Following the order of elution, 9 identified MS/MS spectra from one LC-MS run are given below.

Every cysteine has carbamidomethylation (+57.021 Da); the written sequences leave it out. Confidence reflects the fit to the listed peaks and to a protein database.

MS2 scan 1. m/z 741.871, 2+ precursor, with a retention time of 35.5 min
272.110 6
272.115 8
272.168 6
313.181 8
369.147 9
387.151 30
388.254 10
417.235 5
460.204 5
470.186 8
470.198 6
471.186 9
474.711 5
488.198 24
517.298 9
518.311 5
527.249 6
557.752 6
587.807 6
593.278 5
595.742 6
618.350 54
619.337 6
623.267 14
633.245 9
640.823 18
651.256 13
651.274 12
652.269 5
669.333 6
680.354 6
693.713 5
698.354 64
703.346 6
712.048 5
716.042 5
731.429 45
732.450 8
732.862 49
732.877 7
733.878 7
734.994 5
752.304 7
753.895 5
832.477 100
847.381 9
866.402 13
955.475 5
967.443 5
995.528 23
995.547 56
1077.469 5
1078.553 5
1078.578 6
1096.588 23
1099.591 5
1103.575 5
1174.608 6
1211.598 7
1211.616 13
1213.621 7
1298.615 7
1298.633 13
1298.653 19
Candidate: SPSDTYTITEQIK
P(correct): 99%
Lower-ranked matches: none found
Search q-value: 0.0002; Protein match: DRTGG domain-containing protein (NEF87_001707, A0ABY6HPJ4); Position in protein: 332-344
Peak annotations:
| m/z | ion |
|---|---|
| 832.477 | y(7) |
| 698.354 | y(12) 2+ |
| 995.547 | y(8) |
| 618.350 | y(5) |
| 732.862 | parent-H2O 2+ |
| 731.429 | y(6) |
| 387.151 | b(4) |
| 488.198 | b(5) |
| 1096.588 | y(9) |
| 1298.653 | y(11) |
| 640.823 | y(11)-H2O 2+ |
| 623.267 | a(6) |
| 1211.616 | y(10) |
| 651.256 | b(6) |
| 388.254 | y(3) |
| 633.245 | b(6)-H2O |
| 517.298 | y(4) |
| 847.381 | b(8)-H2O |
| 470.186 | b(5)-H2O |
| 752.304 | b(7) |
| 1078.578 | y(9)-H2O |
| 1077.469 | b(10)-H2O |
| 460.204 | a(5) |

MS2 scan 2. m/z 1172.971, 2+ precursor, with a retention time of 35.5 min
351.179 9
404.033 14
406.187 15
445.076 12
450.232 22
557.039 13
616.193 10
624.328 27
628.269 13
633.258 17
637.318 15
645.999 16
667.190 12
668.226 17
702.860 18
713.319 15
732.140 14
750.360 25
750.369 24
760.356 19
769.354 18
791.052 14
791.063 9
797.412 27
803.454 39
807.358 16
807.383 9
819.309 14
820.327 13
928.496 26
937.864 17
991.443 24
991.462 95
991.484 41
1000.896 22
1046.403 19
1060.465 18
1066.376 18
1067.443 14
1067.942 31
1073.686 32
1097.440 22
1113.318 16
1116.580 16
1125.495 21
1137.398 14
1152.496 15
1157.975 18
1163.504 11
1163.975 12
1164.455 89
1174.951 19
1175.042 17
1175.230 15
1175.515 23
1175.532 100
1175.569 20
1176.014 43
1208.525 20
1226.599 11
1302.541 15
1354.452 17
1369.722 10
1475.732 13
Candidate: ACIQCGECSAGCPSGNWTAMK
P(correct): 90%
Lower-ranked matches: none found
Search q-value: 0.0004; Protein match: H(2)/formate:CoB-CoM heterodisulfide,ferredoxin reductase subunit C1 (NEF87_002032, A0ABY6HSB2); Position in protein: 29-49
Peak annotations:
| m/z | ion |
|---|---|
| 991.462 | y(9) |
| 1164.455 | parent-NH3 2+ |
| 750.360 | y(6) |
| 450.232 | y(4) |
| 1000.896 | y(18) 2+ |
| 1208.525 | y(11) |
| 1066.376 | b(9) |
| 1354.452 | b(12) |
| 633.258 | b(5) |
| 819.309 | b(7) |
| 1137.398 | b(10) |
| 1163.975 | parent-H2O 2+ |
| 807.383 | y(7) |

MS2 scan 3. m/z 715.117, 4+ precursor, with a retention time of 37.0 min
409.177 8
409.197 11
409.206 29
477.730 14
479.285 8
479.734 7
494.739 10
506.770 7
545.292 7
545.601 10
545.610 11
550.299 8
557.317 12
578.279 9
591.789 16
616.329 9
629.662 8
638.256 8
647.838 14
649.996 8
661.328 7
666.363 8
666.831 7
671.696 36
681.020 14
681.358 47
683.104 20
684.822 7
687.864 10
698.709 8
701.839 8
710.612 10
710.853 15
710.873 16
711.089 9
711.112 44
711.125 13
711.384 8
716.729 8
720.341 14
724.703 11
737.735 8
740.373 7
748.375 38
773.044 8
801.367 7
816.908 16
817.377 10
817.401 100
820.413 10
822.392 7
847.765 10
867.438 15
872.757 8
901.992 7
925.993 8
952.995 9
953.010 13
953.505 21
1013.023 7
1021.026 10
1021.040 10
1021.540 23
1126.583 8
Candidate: ELGLNREVTNVHGSGIGLGHPVGCTGAR
P(correct): 90%
Lower-ranked matches: none found
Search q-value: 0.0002; Protein match: 3-ketoacyl-CoA thiolase (NEF87_001581, A0ABY6HP46); Position in protein: 415-442
Peak annotations:
| m/z | ion |
|---|---|
| 817.401 | y(8) |
| 748.375 | y(16) 2+ |
| 409.206 | y(8) 2+ |
| 816.908 | y(17) 2+ |
| 710.853 | parent-NH3 4+ |
| 867.438 | b(17) 2+ |
| 477.730 | y(9) 2+ |
| 720.341 | y(7) |
| 647.838 | y(13) 2+ |
| 681.020 | b(20) 3+ |
| 710.612 | parent-H2O 4+ |
| 1021.026 | b(20) 2+ |
| 616.329 | b(18) 3+ |
| 666.363 | b(6)-NH3 |
| 1126.583 | b(10) |
| 506.770 | b(9) 2+ |

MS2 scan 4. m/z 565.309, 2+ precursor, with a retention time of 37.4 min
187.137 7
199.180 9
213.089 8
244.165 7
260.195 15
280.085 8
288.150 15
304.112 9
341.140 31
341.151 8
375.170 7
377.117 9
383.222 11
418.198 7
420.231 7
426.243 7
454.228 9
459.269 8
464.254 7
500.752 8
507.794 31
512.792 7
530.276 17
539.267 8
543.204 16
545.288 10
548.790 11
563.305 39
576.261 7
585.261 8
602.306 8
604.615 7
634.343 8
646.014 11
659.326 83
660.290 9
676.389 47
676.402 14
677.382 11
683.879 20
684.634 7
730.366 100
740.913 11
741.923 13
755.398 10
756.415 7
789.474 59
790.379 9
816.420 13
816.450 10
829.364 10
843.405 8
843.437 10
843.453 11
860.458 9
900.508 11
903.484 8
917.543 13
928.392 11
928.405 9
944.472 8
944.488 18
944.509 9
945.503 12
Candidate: DPQILSTDIK
P(correct): 99%
Lower-ranked matches: none found
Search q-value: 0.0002; Protein match: F420-non-reducing hydrogenase vhc subunit A (NEF87_001639, A0ABY6HPB6); Position in protein: 358-367
Peak annotations:
| m/z | ion |
|---|---|
| 789.474 | y(7) |
| 676.389 | y(6) |
| 563.305 | y(5) |
| 507.794 | y(9) 2+ |
| 260.195 | y(2) |
| 917.543 | y(8) |
| 900.508 | y(8)-NH3 |
| 755.398 | b(7) |
| 545.288 | y(5)-H2O |
| 454.228 | b(4) |
| 304.112 | internal STD |
| 341.151 | b(3) |
| 459.269 | y(8) 2+ |
| 213.089 | b(2) |

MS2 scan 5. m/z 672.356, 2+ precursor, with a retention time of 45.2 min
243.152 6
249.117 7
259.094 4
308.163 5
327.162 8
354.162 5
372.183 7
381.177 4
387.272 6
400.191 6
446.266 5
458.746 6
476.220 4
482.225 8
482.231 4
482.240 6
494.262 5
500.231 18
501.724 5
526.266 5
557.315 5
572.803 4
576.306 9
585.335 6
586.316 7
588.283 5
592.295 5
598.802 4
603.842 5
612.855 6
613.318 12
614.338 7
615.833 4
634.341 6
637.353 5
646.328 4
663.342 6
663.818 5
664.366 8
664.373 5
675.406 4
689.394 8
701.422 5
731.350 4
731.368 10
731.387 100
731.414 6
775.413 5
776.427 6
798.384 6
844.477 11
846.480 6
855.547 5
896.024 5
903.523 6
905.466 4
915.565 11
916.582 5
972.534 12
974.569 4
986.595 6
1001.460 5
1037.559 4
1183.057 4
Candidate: EEIQIPMGSAIR
P(correct): 99%
Lower-ranked matches: none found
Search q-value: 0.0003; Protein match: Cupin type-2 domain-containing protein (NEF87_003375, A0ABY6HUJ4); Position in protein: 63-74
Peak annotations:
| m/z | ion |
|---|---|
| 731.387 | y(7) |
| 500.231 | b(4) |
| 972.534 | y(9) |
| 613.318 | b(5) |
| 844.477 | y(8) |
| 482.225 | b(4)-H2O |
| 372.183 | b(3) |
| 634.341 | y(6) |
| 663.342 | parent-H2O 2+ |
| 354.162 | b(3)-H2O |
| 446.266 | y(4) |
| 259.094 | b(2) |

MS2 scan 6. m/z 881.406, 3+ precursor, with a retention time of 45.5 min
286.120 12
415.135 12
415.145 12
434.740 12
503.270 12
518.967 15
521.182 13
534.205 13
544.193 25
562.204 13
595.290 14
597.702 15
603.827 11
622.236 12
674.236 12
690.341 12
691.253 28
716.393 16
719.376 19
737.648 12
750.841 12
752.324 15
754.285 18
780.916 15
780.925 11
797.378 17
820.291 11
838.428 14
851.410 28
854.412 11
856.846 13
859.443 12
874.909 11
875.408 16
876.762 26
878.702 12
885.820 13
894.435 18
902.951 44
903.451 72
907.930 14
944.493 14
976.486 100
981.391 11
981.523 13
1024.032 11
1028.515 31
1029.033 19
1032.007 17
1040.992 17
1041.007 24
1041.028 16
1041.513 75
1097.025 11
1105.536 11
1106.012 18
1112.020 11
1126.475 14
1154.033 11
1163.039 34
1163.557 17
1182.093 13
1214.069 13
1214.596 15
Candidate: ESTDEEFEDENLSIATISAEERK
P(correct): 90%
Lower-ranked matches: none found
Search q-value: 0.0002; Protein match: Proteasome subunit alpha (NEF87_003031, A0ABY6HTK3); Position in protein: 201-223
Peak annotations:
| m/z | ion |
|---|---|
| 976.486 | y(17) 2+ |
| 903.451 | y(16) 2+ isotope |
| 902.951 | y(16) 2+ |
| 1163.039 | y(20) 2+ |
| 691.253 | b(6) |
| 544.193 | b(5)-H2O |
| 1041.007 | y(18) 2+ |
| 719.376 | y(6) |
| 894.435 | y(16)-NH3 2+ |
| 1032.007 | y(18)-H2O 2+ |
| 875.408 | parent-H2O 3+ |
| 716.393 | y(13) 2+ |
| 780.916 | y(14) 2+ |
| 838.428 | y(15) 2+ |
| 562.204 | b(5) |
| 534.205 | a(5) |
| 415.145 | b(4)-H2O |
| 1154.033 | y(20)-H2O 2+ |
| 1105.536 | y(19) 2+ |
| 1097.025 | y(19)-NH3 2+ |
| 820.291 | b(7)-H2O |

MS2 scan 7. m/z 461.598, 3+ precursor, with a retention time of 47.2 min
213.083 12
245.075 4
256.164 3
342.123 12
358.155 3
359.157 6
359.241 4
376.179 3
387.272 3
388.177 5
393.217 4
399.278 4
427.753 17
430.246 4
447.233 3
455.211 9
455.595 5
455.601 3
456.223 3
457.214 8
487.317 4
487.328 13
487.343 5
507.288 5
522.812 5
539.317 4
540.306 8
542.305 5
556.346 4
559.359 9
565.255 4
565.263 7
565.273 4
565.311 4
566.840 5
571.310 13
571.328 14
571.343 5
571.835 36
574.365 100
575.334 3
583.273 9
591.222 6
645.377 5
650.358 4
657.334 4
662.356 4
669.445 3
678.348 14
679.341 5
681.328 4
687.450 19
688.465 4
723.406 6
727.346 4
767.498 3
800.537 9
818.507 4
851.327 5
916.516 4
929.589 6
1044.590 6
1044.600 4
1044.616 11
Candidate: QIPDELISALRK
P(correct): 90%
Lower-ranked matches: none found
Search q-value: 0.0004; Protein match: ACT domain-containing protein (NEF87_001681, A0ABY6HPP2); Position in protein: 198-209
Peak annotations:
| m/z | ion |
|---|---|
| 574.365 | y(5) |
| 687.450 | y(6) |
| 571.328 | y(10) 2+ |
| 678.348 | b(6)-H2O |
| 487.328 | y(4) |
| 800.537 | y(7) |
| 583.273 | b(5) |
| 455.211 | internal IPDE |
| 565.263 | b(5)-H2O |
| 929.589 | y(8) |
| 522.812 | y(9) 2+ |
| 679.341 | b(6)-NH3 |
| 399.278 | y(3)-NH3 |
| 245.075 | internal DE |
| 1044.600 | y(9) |
| 556.346 | y(5)-H2O |
| 455.601 | parent-H2O 3+ |
| 669.445 | y(6)-H2O |

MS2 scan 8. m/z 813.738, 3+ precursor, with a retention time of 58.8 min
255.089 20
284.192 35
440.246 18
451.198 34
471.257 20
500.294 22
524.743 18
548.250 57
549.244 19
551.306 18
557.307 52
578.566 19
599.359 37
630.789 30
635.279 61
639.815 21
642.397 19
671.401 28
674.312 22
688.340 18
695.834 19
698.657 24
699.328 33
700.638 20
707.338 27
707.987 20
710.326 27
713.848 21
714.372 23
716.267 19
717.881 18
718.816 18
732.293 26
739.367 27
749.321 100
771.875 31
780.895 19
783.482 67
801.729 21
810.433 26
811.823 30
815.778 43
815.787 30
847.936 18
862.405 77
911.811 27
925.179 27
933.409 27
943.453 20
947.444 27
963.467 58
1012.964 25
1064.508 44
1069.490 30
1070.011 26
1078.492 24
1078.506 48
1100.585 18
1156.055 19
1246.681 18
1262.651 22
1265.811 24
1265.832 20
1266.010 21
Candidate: IGIPFAAITTDSGMTTLNSPCSGK
P(correct): 90%
Lower-ranked matches: none found
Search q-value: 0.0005; Protein match: GTP-binding protein (NEF87_002033, A0ABY6HQG9); Position in protein: 58-81
Peak annotations:
| m/z | ion |
|---|---|
| 749.321 | y(7) |
| 862.405 | y(8) |
| 783.482 | b(8) |
| 635.279 | y(6) |
| 963.467 | y(9) |
| 548.250 | y(5) |
| 1078.506 | y(21) 2+ |
| 1064.508 | y(10) |
| 599.359 | b(6) |
| 284.192 | b(3) |
| 451.198 | y(4) |
| 1069.490 | y(21)-H2O 2+ |
| 947.444 | y(19)-H2O 2+ |
| 1070.011 | y(21)-NH3 2+ |
| 732.293 | y(7)-NH3 |
| 718.816 | y(14)-H2O 2+ |
| 1100.585 | b(11) |

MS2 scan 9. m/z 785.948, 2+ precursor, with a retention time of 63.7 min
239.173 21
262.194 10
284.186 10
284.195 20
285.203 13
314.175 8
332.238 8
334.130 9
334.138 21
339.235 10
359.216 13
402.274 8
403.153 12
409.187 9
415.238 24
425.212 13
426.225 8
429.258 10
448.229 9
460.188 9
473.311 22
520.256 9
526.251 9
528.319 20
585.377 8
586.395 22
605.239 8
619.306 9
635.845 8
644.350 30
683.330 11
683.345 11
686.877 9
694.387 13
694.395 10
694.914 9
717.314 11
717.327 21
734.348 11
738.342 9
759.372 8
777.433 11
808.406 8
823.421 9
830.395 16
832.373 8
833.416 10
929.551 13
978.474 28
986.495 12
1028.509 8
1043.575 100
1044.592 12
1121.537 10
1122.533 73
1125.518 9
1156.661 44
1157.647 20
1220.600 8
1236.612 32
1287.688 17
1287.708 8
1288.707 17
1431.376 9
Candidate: IAVMLDDNIIAAALK
P(correct): 90%
Lower-ranked matches: none found
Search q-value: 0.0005; Protein match: DZANK-type domain-containing protein (NEF87_000704, A0ABY6HPD2); Position in protein: 41-55
Peak annotations:
| m/z | ion |
|---|---|
| 1043.575 | y(10) |
| 1156.661 | y(11) |
| 644.350 | y(12) 2+ |
| 415.238 | b(4) |
| 473.311 | y(5) |
| 586.395 | y(6) |
| 284.195 | b(3) |
| 528.319 | b(5) |
| 1287.688 | y(12) |
| 777.433 | parent-NH3 2+ |
| 635.845 | y(12)-NH3 2+ |
| 402.274 | y(4) |

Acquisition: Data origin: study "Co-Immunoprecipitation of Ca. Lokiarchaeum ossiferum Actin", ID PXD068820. The sample was taken from Candidatus Lokiarchaeum ossiferum. Recorded for this sample: material: formaldehyde-crosslinked cell lysate; treatment: IgG beads (control); extract: immunoprecipitation, on-bead digest. The digestion used trypsin. Mass spectrometer: timsTOF HT.